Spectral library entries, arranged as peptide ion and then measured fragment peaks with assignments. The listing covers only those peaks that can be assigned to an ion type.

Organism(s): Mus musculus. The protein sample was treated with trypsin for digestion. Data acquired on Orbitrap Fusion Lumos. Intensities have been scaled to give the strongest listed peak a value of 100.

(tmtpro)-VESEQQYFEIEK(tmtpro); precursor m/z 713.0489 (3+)
120.080	38	immonium F
136.075	62	immonium Y
199.071	8	int ES-H2O
215.139	8	int EI-CO
217.081	9	int ES
240.098	20	int EQ-H2O
243.133	5	int EI
249.123	9	int FE-CO
257.124	9	int QQ
258.108	7	int EQ
277.118	20	int FE
283.144	17	int YF-CO
305.214	31	cleaved tag
311.138	9	int YF
327.129	4	int SEQ-H2O
345.140	4	int SEQ
376.287	11	a1
404.282	45	b1
440.180	5	int YFE
451.319	100	y1
505.330	6	a2
533.325	71	b2
562.351	22	y2-H2O
580.362	84	y2
592.362	5	a3
602.346	29	b3-H2O
620.357	54	b3
693.446	45	y3
721.404	17	a4
731.389	32	b4-H2O
749.399	96	b4
804.479	9	y4-H2O
822.487	28	y4
849.462	12	a5
859.449	5	b5-H2O
877.457	86	b5
969.556	18	y5
977.520	11	a6
987.503	3	b6-H2O
988.489	7	b6-NH3
1005.516	84	b6
1132.618	4	y6
1140.581	4	a7
1151.552	4	b7-NH3
1168.577	27	b7
Confidence: almost certain, 99%

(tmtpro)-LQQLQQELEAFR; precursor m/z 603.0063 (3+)
120.081	34	immonium F
158.092	6	y1-NH3
175.119	23	y1
305.214	48	cleaved tag
390.303	21	a1
393.224	12	y3
418.298	100	b1
522.266	11	y4
546.357	57	b2
635.350	19	y5
646.415	10	a3
674.415	50	b3
764.393	17	y6
787.498	10	b4
874.443	5	y7-H2O
875.425	10	y7-NH3
892.451	31	y7
1002.500	7	y8-H2O
1003.484	13	y8-NH3
1020.508	18	y8
1133.593	5	y9
Confidence: almost certain, 99%

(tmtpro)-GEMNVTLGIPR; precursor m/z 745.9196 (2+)
112.087	4	immonium R-NH3
158.092	4	y1-NH3
175.118	13	y1
255.145	16	y2-NH3
272.172	8	y2
305.214	18	cleaved tag
328.706	57	y6 2+
442.276	5	y4
491.279	5	b2
555.361	4	y5
656.404	100	y6
736.361	11	b4
755.478	3	y7
807.433	3	a5
835.428	7	b5
852.493	5	y8-NH3
918.464	6	b6-H2O
936.477	8	b6
1000.560	8	y9
1106.576	9	b8
Confidence: almost certain, 99%

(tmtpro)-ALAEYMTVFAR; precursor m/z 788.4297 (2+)
120.080	59	immonium F
136.075	85	immonium Y
158.092	19	y1-NH3
175.119	100	y1
229.129	17	y2-NH3
246.155	12	y2
305.214	86	cleaved tag
314.170	14	int LAE
332.164	11	int MTV
348.257	25	a1
376.198	26	y3-NH3
376.251	49	b1
393.224	18	y3
477.235	9	int LAEY
489.335	46	b2
492.292	23	y4
560.372	26	b3
593.340	11	y5
661.418	9	a4
689.414	96	b4
724.382	13	y6
834.462	10	b5-H2O
852.477	55	b5
887.443	73	y7
983.518	30	b6
1016.485	17	y8
1066.556	26	b7-H2O
1084.564	13	b7
1087.524	38	y9
1200.608	45	y10
Confidence: almost certain, 99%